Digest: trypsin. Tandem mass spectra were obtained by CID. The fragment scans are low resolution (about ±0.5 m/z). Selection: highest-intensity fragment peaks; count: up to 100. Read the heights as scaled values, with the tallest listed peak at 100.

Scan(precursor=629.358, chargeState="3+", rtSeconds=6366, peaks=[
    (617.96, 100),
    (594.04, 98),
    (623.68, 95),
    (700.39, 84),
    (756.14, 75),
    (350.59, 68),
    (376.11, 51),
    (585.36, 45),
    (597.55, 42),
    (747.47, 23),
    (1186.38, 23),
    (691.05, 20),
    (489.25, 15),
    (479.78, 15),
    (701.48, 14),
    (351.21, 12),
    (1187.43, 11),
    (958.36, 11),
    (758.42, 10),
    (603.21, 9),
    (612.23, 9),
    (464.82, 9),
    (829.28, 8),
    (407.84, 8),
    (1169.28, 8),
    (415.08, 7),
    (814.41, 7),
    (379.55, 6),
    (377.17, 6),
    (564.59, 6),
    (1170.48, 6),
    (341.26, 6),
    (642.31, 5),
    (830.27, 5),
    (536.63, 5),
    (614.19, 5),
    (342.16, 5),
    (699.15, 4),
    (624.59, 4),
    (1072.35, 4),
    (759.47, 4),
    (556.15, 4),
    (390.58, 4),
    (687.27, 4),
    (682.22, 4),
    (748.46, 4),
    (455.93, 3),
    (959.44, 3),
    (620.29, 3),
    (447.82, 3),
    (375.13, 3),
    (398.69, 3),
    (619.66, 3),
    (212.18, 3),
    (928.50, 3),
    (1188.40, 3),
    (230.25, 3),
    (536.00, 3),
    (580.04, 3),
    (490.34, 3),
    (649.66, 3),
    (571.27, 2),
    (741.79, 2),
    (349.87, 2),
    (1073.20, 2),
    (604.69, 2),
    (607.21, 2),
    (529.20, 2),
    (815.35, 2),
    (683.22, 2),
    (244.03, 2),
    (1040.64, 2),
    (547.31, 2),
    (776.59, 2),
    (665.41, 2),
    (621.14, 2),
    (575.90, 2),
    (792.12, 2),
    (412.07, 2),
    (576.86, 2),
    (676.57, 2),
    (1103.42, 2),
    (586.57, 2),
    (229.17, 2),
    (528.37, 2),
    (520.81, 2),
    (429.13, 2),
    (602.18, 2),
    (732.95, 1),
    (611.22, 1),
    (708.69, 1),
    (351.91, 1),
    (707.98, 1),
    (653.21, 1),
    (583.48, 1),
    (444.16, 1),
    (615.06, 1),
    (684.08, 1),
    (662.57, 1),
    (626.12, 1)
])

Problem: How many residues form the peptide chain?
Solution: 13 residues in total.

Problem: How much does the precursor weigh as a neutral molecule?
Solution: 1885.052 Da, found by subtracting 1.00728 from the m/z and multiplying the difference by 3.

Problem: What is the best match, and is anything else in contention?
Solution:
1) (+229.16)-VLNMAAENNPNIK(+229.16) - almost certain

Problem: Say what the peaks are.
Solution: 350.59 is y4²⁺, 376.11 is y1, 377.17 is y1+i, 464.82 is y6²⁺, 479.78 is b7²⁺, 489.25 is y2, 490.34 is y2+i, 529.20 is y7²⁺, 594.04 is b9²⁺, 603.21 is y3, 642.31 is b10²⁺, 687.27 is b4, 700.39 is y4, 701.48 is y4+i, 756.14 is b12²⁺, 758.42 is b5, 759.47 is b5+i, 814.41 is y5, 815.35 is y5+i, 829.28 is b6, 830.27 is b6+i, 928.50 is y6, 958.36 is b7, 959.44 is b7+i, 1072.35 is b8, 1073.20 is b8+i, 1186.38 is b9, 1187.43 is b9+i

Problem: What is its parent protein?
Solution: Neurexin-3 (NRXN3, Q9Y4C0, Homo sapiens), residues 1243 to 1255 (other genes whose proteins hold it: 2).

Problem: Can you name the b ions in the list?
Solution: b4, b5, b6, b7, b8, b9, b10 and b12.

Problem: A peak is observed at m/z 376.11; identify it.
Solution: The ion y1 accounts for m/z 376.11: the last residue (K), charge 1+.